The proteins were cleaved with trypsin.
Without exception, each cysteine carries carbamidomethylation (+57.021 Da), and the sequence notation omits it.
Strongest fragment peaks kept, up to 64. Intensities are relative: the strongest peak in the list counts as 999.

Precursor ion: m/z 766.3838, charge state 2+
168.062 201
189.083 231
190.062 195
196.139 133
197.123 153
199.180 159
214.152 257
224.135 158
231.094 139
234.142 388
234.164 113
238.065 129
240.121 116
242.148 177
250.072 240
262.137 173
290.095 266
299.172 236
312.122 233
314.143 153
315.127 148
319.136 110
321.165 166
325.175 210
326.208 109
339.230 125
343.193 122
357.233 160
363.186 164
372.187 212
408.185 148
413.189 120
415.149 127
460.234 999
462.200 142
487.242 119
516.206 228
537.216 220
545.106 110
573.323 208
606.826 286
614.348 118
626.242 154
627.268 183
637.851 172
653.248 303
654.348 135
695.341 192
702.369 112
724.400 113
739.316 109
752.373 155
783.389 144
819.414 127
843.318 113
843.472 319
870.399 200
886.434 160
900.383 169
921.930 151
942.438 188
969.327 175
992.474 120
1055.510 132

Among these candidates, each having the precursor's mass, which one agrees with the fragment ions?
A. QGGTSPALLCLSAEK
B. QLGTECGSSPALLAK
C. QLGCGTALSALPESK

It's C: QLGCGTALSALPESK. Matched b and y ions stand at 1 for A, 4 for B and 8 for C.

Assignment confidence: very high
Fragment annotation:
214.15: a2
224.14: b2-H2O
234.14: y2
242.15: b2
299.17: b3
343.19: int GTAL
363.19: y3
460.23: y4
516.21: b5
573.32: y5
702.37: y14(2+)
783.39: b8-H2O
870.40: b9-H2O
942.44: b10-NH3
1055.51: b11-NH3